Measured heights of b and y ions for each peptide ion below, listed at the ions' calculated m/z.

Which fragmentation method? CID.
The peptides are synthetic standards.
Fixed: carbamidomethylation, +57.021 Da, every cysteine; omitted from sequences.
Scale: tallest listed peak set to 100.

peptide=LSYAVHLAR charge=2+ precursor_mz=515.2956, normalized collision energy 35
175.119 4 y1
201.123 6 b2
246.156 7 y2
248.653 3 y4^2
298.187 4 y5^2
333.706 8 y6^2
336.179 1 b6^2
359.240 14 y3
364.187 6 b3
415.238 51 y7^2
428.240 1 b8^2
435.224 10 b4
458.754 100 y8^2
496.299 59 y4
534.292 4 b5
595.367 33 y5
666.405 27 y6
671.351 12 b6
784.435 7 b7
829.468 19 y7
855.472 6 b8
916.500 14 y8

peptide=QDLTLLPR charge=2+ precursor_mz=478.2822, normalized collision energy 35
175.119 12 y1
244.093 11 b2
249.674 1 y4^2
272.172 87 y2
300.197 3 y5^2
357.177 18 b3
385.256 100 y3
414.253 3 y7^2
458.225 8 b4
498.340 44 y4
571.309 6 b5
599.388 36 y5
684.393 7 b6
712.472 23 y6
781.445 10 b7
827.499 3 y7

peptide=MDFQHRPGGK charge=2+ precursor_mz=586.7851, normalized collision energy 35
204.134 1 y2
247.075 4 b2
257.658 1 y5^2
261.156 2 y3
326.188 3 y6^2
330.134 1 b5^2
358.208 33 y4
390.217 3 y7^2
394.143 7 b3
463.751 100 y8^2
485.222 2 b8^2
513.732 7 b9^2
514.310 33 y5
521.265 15 y9^2
522.202 4 b4
651.369 41 y6
659.261 13 b5
779.427 8 y7
815.362 40 b6
912.414 4 b7
926.495 3 y8
969.436 1 b8
1026.457 6 b9
1041.522 2 y9

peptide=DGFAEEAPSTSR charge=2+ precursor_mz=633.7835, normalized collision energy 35
262.151 2 y2
320.124 16 b3
363.199 2 y3
374.185 1 y7^2
391.161 11 b4
438.707 1 y8^2
450.231 3 y4
474.225 3 y9^2
520.204 18 b5
547.283 100 y5
576.270 1 y11^2
618.321 48 y6
649.246 16 b6
720.284 56 b7
747.363 44 y7
817.336 2 b8
876.406 33 y8
904.368 1 b9
947.443 30 y9
1005.416 2 b10
1092.448 1 b11
1094.511 1 y10

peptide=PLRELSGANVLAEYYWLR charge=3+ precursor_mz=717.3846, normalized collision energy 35
211.144 1 b2
288.203 11 y2
305.190 1 b5^2
319.176 1 y4^2
348.706 1 b6^2
367.245 8 b3
377.216 1 b7^2
400.708 1 y5^2
412.735 2 b8^2
465.229 1 y6^2
469.756 31 b9^2
474.282 38 y3
496.288 3 b4
500.748 3 y7^2
519.291 67 b10^2
557.290 12 y8^2
575.833 47 b11^2
606.824 2 y9^2
609.372 6 b5
611.351 34 b12^2
637.346 47 y4
663.846 3 y10^2
675.872 81 b13^2
696.404 7 b6
699.364 5 y11^2
727.875 1 y12^2
753.425 3 b7
771.391 2 y13^2
800.409 54 y5
824.462 13 b8
892.454 1 y15^2
929.452 67 y6
931.975 20 b16^2
938.505 13 b9
970.505 1 y16^2
1000.489 100 y7
1037.574 17 b10
1113.573 45 y8
1150.658 5 b11
1212.641 2 y9
1221.695 1 b12
1326.684 1 y10
1350.738 1 b13
1454.743 1 y12
1513.801 1 b14
1541.775 1 y13
1676.864 1 b15

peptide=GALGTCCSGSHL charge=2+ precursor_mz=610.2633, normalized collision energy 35
242.150 5 b3
269.161 3 y2
299.171 2 b4
356.193 5 y3
400.219 4 b5
410.657 4 y7^2
413.214 11 y4
461.181 6 y8^2
489.692 14 y9^2
500.246 20 y5
544.716 25 b11^2
546.234 100 y10^2
560.250 15 b6
660.277 16 y6
720.280 4 b7
807.312 5 b8
820.308 28 y7
864.334 1 b9
921.355 15 y8
951.366 3 b10
978.377 37 y9
1091.461 2 y10